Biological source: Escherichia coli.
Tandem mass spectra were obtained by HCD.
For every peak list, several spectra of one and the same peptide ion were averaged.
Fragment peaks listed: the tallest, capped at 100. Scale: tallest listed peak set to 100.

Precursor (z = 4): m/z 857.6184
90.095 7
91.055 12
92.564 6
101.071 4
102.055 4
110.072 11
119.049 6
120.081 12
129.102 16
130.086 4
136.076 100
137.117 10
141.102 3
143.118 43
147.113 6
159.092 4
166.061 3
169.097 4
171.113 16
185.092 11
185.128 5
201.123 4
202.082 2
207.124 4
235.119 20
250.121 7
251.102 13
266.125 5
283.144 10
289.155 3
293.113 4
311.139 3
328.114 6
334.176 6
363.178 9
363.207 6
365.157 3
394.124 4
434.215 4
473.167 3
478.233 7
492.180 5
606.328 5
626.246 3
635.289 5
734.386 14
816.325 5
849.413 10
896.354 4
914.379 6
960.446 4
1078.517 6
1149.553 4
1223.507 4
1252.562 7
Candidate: AVYFPHQASNYDPDYDYECATQDGAKDLCK, probable
PTMs: none; Formula: C150H211N37O52S2; Calculated mass: 3426.4445 Da
Fragment ions: 101.071 (immonium Q) | 102.055 (immonium E) | 110.072 (immonium H) | 120.081 (immonium F) | 129.102 (y1-H2O) | 130.086 (y1-NH3) | 136.076 (immonium Y) | 143.118 (a2) | 147.113 (y1) | 171.113 (b2) | 202.082 (internal-SN) | 207.124 (internal-PH-CO) | 235.119 (internal-PH) | 250.121 (y2) | 266.125 (internal-HQ) | 283.144 (internal-YF-CO) | 293.113 (internal-YE) | 311.139 (internal-YF) | 328.114 (internal-DPD) | 334.176 (b3) | 363.178 (internal-PHQ) | 363.207 (y3) | 394.124 (internal-DYD) | 434.215 (internal-PHQA) | 478.233 (y4) | 606.328 (y5) | 635.289 (internal-PHQASN) | 734.386 (y7) | 849.413 (y8) | 960.446 (y9-NH3) | 1078.517 (y10) | 1149.553 (y11) | 1252.562 (y12)